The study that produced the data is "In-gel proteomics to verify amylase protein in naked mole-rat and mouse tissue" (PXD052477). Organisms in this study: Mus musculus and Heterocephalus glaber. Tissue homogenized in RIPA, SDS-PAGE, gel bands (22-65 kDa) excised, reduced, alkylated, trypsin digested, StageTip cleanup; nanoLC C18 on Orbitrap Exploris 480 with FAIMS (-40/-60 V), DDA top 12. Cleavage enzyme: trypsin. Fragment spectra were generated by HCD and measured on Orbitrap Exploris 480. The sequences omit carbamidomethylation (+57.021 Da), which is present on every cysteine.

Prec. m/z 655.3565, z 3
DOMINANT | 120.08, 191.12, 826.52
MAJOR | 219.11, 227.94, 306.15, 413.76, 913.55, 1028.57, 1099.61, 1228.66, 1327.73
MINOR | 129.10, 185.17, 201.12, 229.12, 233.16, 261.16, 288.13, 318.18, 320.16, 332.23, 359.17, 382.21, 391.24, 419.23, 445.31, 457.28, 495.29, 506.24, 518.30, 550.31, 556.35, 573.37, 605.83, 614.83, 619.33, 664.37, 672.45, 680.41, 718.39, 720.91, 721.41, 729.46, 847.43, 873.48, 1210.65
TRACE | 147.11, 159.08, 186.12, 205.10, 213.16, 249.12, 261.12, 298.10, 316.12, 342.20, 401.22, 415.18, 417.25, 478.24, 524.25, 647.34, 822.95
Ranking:
1. AFTGFIVEADSPGVQIGKK (0.99)
Modified residues: none
Formula: C90H142N22O27
Mass error: +3.2 ppm
Cleavages seen: 15 of 18
Residues whose order the peaks leave open: A1-F2, G4-F5, G17-K18
Fragment ions:
- 120.08: immonium F
- 129.10: y1-H2O
- 147.11: y1
- 159.08: TG internal
- 185.17: IV-CO internal
- 186.12: GK internal
- 191.12: a2
- 201.12: VE-CO internal
- 205.10: GF internal
- 213.16: IV internal
- 219.11: b2
- 229.12: VE internal
- 233.16: FI-CO internal
- 249.12: FT internal
- 261.16: FI internal
- 288.13: FTG-H2O internal
- 306.15: FTG internal
- 318.18: GFI internal
- 320.16: b3
- 332.23: y3
- 342.20: IVE internal
- 359.17: b4-H2O
- 382.21: PGVQ internal
- 413.76: y8^2+
- 415.18: VEAD internal
- 417.25: GFIV internal
- 419.23: TGFI internal
- 445.31: y4
- 457.28: y9^2+
- 495.29: PGVQI internal
- 506.24: b5-H2O
- 524.25: b5
- 550.31: y11^2+
- 556.35: y5-NH3
- 573.37: y5
- 605.83: y12-H2O^2+
- 614.83: y12^2+
- 619.33: b6-H2O
- 664.37: y13^2+
- 672.45: y6
- 718.39: b7-H2O
- 720.91: y14^2+
- 721.41: y14^2+ M+1
- 729.46: y7
- 822.95: y16^2+
- 826.52: y8
- 847.43: b8-H2O
- 873.48: y17^2+
- 913.55: y9
- 1028.57: y10
- 1099.61: y11
- 1210.65: y12-H2O
- 1228.66: y12
- 1327.73: y13